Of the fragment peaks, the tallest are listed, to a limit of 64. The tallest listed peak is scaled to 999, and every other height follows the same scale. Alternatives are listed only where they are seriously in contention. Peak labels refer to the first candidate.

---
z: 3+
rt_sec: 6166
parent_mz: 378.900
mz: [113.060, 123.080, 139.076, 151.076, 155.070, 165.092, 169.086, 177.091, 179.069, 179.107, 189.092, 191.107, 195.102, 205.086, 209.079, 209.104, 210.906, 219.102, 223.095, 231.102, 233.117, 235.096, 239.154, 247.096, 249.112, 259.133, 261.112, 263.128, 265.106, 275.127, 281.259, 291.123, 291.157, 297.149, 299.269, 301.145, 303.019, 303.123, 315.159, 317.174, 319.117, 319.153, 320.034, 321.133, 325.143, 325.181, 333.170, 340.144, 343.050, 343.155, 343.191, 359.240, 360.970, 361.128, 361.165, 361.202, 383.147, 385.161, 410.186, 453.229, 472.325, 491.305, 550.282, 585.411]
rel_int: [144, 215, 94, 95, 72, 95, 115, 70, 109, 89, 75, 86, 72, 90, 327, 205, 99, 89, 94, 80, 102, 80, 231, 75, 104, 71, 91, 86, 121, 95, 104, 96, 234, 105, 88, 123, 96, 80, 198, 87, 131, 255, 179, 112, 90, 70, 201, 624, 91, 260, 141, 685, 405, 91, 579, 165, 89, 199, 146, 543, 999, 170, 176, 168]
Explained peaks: 209.104 is b2 | 340.144 is b3 | 359.240 is y3 | 453.229 is b4 | 472.325 is y4 | 550.282 is b5 | 585.411 is y5
Best match: AHMLPLLARL (confident, 99%)
Elemental formula: C52H91N15O11S | Intensity explained: 30% | From protein: RING finger protein 145 (RNF145, Q96MT1) | Precursor neutral mass: 1133.678 Da | Order taken from the database: A1-H2, A8-L10

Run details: Organism: Homo sapiens. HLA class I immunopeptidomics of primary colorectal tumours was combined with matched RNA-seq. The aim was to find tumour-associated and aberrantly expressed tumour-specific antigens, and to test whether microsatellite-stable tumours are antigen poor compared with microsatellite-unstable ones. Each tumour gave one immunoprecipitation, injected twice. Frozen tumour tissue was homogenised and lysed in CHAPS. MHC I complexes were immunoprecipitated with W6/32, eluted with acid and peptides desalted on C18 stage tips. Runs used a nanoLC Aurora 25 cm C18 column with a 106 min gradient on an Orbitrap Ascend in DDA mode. Experimental condition: material: primary tumor tissue (colon); clinical group: colorectal adenocarcinoma; extract: HLA class I peptides (W6/32 immunoprecipitation). There was no protease digestion in this experiment. Measurements were performed with Orbitrap Ascend as the instrument.